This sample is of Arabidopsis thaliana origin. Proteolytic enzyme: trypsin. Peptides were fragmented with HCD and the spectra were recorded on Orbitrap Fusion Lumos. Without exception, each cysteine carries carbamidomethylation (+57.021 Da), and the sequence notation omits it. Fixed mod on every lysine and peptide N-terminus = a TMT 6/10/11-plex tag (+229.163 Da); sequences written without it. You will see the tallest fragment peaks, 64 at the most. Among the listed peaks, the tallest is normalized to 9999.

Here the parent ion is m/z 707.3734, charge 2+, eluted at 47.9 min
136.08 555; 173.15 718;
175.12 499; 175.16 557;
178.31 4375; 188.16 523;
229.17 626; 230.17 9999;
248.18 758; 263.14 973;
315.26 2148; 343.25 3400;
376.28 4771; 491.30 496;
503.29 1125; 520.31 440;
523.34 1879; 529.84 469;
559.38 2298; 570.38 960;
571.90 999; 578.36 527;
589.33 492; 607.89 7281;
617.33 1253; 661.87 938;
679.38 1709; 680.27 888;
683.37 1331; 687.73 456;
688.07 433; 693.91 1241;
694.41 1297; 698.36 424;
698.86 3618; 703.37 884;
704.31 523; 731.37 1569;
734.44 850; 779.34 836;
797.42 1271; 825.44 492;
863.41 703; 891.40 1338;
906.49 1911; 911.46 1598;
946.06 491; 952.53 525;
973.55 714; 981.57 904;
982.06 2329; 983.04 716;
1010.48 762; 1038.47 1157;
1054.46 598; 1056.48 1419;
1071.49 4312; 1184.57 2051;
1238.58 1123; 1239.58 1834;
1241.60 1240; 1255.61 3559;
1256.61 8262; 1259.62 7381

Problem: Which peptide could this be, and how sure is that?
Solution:
  LCNNCFK (prob. 99%)

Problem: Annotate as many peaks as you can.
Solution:
y1: 376.28
y2: 523.34
y3: 683.37
y4: 797.42
y5: 911.46
y6: 1071.49
b1: 343.25
b2: 503.29
b3: 617.33
b4: 731.37
b5: 891.40
b6: 1038.47
y6-NH3: 1054.46
a1: 315.26
a3: 589.33
a4: 703.37
a5: 863.41
a6: 1010.48
parent-H2O 2+: 698.36
parent-NH3 2+: 698.86
intact tag: 230.17

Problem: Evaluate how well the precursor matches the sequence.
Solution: The mass error is +0.9 ppm, as the calculated m/z is 707.3728.